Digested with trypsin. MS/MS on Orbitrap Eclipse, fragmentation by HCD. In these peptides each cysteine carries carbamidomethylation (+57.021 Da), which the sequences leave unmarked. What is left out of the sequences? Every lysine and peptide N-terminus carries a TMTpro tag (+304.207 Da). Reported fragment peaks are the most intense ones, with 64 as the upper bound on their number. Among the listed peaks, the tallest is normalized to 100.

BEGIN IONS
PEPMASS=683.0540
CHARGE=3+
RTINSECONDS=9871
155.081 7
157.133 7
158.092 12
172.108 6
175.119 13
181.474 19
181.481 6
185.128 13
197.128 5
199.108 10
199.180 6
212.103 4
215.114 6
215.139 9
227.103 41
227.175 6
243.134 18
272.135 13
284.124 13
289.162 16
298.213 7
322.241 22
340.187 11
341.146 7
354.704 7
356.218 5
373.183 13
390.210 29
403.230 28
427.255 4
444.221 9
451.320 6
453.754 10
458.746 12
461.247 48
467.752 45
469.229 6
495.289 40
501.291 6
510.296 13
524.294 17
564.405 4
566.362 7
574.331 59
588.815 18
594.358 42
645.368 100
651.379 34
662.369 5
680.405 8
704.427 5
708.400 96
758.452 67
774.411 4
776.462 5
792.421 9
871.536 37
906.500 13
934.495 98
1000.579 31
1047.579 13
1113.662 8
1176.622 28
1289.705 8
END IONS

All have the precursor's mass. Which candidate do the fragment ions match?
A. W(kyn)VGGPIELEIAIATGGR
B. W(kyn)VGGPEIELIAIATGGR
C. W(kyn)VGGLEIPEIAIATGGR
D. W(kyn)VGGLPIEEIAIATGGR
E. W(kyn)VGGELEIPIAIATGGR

B, namely W(kyn)VGGPEIELIAIATGGR.

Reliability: good, 90%
Assigned peaks: 155.081 internal GP, 157.133 internal IA-CO, 158.092 y1-NH3, 175.119 y1, 185.128 internal IA, 199.108 internal PE-CO, 199.180 internal LI-CO, 212.103 internal GGP, 215.114 y2-NH3, 215.139 internal EI-CO, 227.103 internal PE, 227.175 internal LI, 243.134 internal EI, 272.135 y3-NH3, 284.124 internal GPE, 289.162 y3, 298.213 internal LIA, 340.187 internal PEI, 341.146 internal GGPE, 356.218 internal IEL, 373.183 y4-NH3, 390.210 y4, 427.255 internal ELIA, 444.221 y5-NH3, 461.247 y5, 469.229 internal PEIE, 495.289 b1, 566.362 a2, 574.331 y6, 594.358 b2, 645.368 y7, 651.379 b3, 680.405 a4, 708.400 b4, 758.452 y8, 871.536 y9, 906.500 a6, 934.495 b6, 1000.579 y10, 1047.579 b7, 1113.662 y11, 1176.622 b8, 1289.705 b9